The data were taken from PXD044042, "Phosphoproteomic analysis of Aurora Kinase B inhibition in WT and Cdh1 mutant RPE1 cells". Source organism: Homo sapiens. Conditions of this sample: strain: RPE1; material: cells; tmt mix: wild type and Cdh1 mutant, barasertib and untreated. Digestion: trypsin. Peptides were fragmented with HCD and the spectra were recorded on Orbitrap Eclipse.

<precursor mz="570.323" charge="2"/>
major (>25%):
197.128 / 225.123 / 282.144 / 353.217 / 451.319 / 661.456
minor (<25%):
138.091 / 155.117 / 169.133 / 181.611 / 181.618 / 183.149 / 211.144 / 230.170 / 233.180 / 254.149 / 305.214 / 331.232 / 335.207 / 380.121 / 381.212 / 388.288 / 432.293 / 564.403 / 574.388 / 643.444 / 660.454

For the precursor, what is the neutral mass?
First m/z − 1.00728, then × 2: 1138.631 Da.

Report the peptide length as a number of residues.
The peptide has 7 residues.

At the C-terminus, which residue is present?
Lysine (K).

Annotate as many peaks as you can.
m/z 451.319: y1 +K(tmtpro)
m/z 564.403: y2 +I
m/z 661.456: y3 +P
m/z 380.121: b3 +(ac)-S(ph)IG
m/z 643.444: y3-H2O
m/z 225.123: b2-H3PO4
m/z 282.144: b3-H3PO4
m/z 381.212: b4-H3PO4
m/z 169.133: internal VP-CO
m/z 183.149: internal PI-CO
m/z 197.128: internal VP
m/z 211.144: internal PI
m/z 254.149: internal GVP
m/z 305.214: tag ion

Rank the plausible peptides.
(ac)-S(ph)IGVPIK(tmtpro)
Confidence: near certain, 99%

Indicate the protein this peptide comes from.
Small nuclear ribonucleoprotein Sm D3 (SNRPD3, P62318), residues 2 to 8.

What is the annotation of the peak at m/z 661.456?
Assignment for m/z 661.456: y3, i.e. the last 3 residues (PIK), charge 1+.

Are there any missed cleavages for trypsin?
Zero missed sites.

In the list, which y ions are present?
y1, y2 and y3.